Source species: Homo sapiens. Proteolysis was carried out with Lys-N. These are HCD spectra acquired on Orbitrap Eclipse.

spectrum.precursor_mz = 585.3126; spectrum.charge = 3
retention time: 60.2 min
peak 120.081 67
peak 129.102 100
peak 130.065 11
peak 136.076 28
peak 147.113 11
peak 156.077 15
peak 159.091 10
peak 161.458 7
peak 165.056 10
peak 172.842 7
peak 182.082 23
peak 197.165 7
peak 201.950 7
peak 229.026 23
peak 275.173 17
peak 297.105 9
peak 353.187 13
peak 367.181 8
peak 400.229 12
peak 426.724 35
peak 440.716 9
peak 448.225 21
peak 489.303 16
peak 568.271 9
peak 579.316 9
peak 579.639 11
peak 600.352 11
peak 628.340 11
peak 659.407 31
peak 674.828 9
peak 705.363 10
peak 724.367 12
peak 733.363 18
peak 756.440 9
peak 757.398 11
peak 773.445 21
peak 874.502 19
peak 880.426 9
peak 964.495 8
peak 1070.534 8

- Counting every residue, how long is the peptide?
  The peptide is 16 residues long.

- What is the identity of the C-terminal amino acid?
  Lysine, symbol K.

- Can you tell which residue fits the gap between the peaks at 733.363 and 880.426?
  A gap of 147.063 fits phenylalanine (F), residue mass 147.068.

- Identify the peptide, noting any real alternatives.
  KDREGFFTNGLTLGAK
Assignment confidence: 99%

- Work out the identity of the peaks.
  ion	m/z
imm F	120.08
y1-H2O	129.10
y1	147.11
y3	275.17
b6^2+	367.18
b3	400.23
b7^2+	440.72
y5	489.30
b10-NH3^2+	568.27
precursor-H2O^3+	579.32
precursor-NH3^3+	579.64
y7	659.41
b12-H2O^2+	674.83
a6	705.36
b6	733.36
y8	773.45
y9	874.50
b7	880.43

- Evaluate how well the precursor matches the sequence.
  Since the calculated m/z is 585.3126, the error works out to 0.0 ppm.

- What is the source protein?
  Profilin-2 (PFN2, P35080), residues 54 to 69.

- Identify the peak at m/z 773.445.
  The annotation at m/z 773.445 is y8, which stands for the last 8 residues (NGLTLGAK), charge 1+.

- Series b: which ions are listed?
  b3, b6 and b7.